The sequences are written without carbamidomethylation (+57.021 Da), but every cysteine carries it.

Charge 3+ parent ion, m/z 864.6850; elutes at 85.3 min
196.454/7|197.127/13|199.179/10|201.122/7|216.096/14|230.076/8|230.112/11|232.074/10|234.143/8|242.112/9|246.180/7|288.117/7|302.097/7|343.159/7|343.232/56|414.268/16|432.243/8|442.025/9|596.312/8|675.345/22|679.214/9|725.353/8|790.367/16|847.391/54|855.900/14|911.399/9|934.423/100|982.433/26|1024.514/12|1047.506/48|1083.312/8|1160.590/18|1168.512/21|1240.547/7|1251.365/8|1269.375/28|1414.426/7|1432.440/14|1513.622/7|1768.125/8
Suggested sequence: ACTEGCECDEGYLLSGDTCAPVK
Reliability: confident, 99%
Modified residues: only the fixed ones
Calculated mass: 2591.0284 Da
Mass error: +1.8 ppm
From protein: Fc gamma binding protein (FCGBP, A0A671TVG4)
Residues: 2304-2326
Species: Sparus aurata
Observed mass: 2591.033 Da
Peak annotations: 246.180 y_2, 343.232 y_3, 414.268 y_4, 675.345 y_6, 790.367 y_7, 847.391 y_8, 934.423 y_9, 1047.506 y_10, 1160.590 y_11, 232.074 b_2, 679.214 b_6, 1083.312 b_9, 1269.375 b_11, 1432.440 b_12, 1251.365 b_11-H2O, 1414.426 b_12-H2O, 197.127 PV internal, 201.122 LS internal, 288.117 TEG internal, 302.097 DEG internal

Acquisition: The analysed material came from Sparus aurata. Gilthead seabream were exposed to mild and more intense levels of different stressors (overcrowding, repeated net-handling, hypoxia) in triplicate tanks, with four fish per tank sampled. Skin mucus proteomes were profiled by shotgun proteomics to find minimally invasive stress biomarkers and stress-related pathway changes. The sample: material: skin mucus; treatment: hypoxia. Digestion was done with trypsin. Recorded on Q Exactive.